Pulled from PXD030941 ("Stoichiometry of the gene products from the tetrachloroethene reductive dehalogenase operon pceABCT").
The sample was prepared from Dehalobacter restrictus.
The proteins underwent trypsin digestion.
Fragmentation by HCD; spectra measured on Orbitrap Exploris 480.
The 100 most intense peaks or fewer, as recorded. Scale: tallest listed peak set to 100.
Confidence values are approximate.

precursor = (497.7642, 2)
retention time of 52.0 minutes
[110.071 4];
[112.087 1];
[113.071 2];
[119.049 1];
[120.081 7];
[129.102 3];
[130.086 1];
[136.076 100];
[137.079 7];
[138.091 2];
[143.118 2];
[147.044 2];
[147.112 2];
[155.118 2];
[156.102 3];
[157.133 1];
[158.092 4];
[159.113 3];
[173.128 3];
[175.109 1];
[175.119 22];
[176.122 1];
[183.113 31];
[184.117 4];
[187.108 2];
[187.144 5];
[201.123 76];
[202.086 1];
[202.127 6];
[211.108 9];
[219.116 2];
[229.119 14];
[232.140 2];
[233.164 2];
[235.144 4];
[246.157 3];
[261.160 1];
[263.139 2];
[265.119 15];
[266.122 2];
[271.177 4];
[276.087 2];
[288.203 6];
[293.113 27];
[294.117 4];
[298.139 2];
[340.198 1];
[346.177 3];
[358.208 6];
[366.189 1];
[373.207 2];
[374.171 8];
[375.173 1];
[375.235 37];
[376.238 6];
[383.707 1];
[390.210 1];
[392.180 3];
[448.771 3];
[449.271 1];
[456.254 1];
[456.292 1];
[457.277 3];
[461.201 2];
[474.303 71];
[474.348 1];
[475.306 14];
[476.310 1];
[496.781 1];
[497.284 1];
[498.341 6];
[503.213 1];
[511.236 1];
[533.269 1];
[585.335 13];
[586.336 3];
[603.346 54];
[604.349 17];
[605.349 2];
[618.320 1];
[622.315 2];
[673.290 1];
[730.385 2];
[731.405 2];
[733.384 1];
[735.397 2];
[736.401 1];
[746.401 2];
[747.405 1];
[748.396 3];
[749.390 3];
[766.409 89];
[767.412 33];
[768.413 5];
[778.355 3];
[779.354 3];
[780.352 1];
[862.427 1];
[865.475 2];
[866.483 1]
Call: EVYEVSLR, very strong
Error: +0.7 ppm; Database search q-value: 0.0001; Protein: Stp1/IreP family PP2C-type Ser/Thr phosphatase (GQ588_05450, A0A857DI14); Taxon: Dehalobacter restrictus; Measured neutral mass: 993.514 Da; Order not fixed by the main ion series: none
Peak identities:
136.076 Y immonium
766.409 y6
201.123 a2
474.303 y4
603.346 y5
375.235 y3
767.412 y6 isotope
293.113 YE internal
175.119 y1
604.349 y5 isotope
265.119 YE-CO internal
475.306 y4 isotope
229.119 b2
585.335 y5-H2O
211.108 b2-H2O
374.171 b3-H2O
137.079 Y immonium isotope
358.208 y3-NH3
288.203 y2
202.127 a2 isotope
376.238 y3 isotope
768.413 y6 2nd isotope
294.117 YE internal isotope
271.177 y2-NH3
235.144 VY-CO internal
158.092 y1-NH3
586.336 y5-H2O isotope
392.180 b3
748.396 y6-H2O
159.113 VS-CO internal
457.277 y4-NH3
865.475 y7
266.122 YE-CO internal isotope
263.139 VY internal
605.349 y5 2nd isotope
187.108 VS internal
476.310 y4 2nd isotope
866.483 y7 isotope
456.292 y4-H2O
176.122 y1 isotope
383.707 y6++
375.173 b3-H2O isotope
503.213 b4-H2O
112.087 R-NH3 immonium